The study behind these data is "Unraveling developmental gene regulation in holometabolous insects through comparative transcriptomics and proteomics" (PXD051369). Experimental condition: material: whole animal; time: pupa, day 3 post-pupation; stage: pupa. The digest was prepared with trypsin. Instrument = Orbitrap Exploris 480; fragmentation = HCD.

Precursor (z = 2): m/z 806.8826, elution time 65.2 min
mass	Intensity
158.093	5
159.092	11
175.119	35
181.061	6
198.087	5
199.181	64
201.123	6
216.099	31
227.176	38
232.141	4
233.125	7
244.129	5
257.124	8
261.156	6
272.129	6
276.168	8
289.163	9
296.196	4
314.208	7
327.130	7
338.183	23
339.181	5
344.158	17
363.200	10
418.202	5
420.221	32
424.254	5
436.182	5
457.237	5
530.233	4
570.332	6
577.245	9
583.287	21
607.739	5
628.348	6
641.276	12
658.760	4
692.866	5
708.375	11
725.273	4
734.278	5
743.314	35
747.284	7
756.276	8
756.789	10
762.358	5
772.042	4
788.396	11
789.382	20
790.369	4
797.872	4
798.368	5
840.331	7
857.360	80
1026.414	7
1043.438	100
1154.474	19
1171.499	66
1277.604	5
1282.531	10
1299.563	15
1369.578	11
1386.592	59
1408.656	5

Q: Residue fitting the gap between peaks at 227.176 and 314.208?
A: The difference is 87.032, which corresponds to serine (S), residue mass 87.032.

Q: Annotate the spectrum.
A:
y1	175.119
y2	276.168
y3	363.200
y4	420.221
y5	583.287
y6	743.314
y7	857.360
y8	1043.438
y9	1171.499
y10	1299.563
y11	1386.592
b2	227.176
b3	314.208
b5	570.332
y1-NH3	158.093
y7-NH3	840.331
y8-NH3	1026.414
y9-NH3	1154.474
y9-H2O^2	577.245
y10-NH3	1282.531
y10-H2O^2	641.276
b3-H2O	296.196
b4-H2O	424.254
a2	199.181
p-H2O^2	797.872
p-NH3^2	798.368
internal SQ-H2O	198.087
internal LS	201.123
internal SQ	216.099
internal QQ	257.124
internal SQQ	344.158
immonium W	159.092

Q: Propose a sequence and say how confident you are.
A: LLSQQWNC[+57.0215]YGSTR (99%)

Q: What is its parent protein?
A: Alanine--glyoxylate aminotransferase (A0A8R2LVJ8), residues 251 to 263 (other genes whose proteins hold it: 1).

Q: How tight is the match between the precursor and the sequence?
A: Calculated m/z 806.8805 implies an error of +2.6 ppm.

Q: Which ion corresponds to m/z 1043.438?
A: The signal at m/z 1043.438 is annotated y8: the last 8 residues (WNCYGSTR), charge 1+.

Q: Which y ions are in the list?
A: y1, y2, y3, y4, y5, y6, y7, y8, y9, y10 and y11.